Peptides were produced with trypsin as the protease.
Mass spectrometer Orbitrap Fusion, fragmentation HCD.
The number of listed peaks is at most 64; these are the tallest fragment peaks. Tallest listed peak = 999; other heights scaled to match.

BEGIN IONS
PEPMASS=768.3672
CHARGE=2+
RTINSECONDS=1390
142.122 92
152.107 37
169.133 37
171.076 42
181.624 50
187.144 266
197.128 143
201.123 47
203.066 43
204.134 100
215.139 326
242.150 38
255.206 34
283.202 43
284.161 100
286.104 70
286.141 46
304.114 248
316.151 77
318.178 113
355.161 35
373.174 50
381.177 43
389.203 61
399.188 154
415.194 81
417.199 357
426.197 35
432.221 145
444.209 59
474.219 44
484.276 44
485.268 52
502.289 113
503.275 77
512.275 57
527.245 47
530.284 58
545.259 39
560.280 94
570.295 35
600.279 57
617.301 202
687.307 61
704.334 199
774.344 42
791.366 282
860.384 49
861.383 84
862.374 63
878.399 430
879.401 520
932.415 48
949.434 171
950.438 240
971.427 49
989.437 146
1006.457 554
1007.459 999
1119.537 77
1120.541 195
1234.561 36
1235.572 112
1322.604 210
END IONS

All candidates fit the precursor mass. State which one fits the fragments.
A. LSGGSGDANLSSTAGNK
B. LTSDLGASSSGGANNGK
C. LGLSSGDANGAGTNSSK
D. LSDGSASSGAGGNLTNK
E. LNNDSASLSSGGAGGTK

B; LTSDLGASSSGGANNGK. Matched b and y fragment ions: 3 for A, 15 for B, 0 for C, 3 for D and 1 for E.

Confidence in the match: 0.99
Matched peaks:
a2	187.144
b2-18	197.128
int(SD)	203.066
y2	204.134
b2	215.139
int(LGA)	242.150
b3-18	284.161
int(TSD-18)	286.104
int(DLG)	286.141
int(TSD)	304.114
int(SDL)	316.151
y3	318.178
int(SDLG)	373.174
a4	389.203
b4-18	399.188
y4-17	415.194
b4	417.199
y4	432.221
a5	502.289
b5-18	512.275
b5	530.284
y6	560.280
y7-17	600.279
y7	617.301
y8-17	687.307
y8	704.334
y9-17	774.344
y9	791.366
y10-18	860.384
y10	878.399
y11-17	932.415
y11	949.434
y12-17	989.437
y12	1006.457
y13	1119.537
y14	1234.561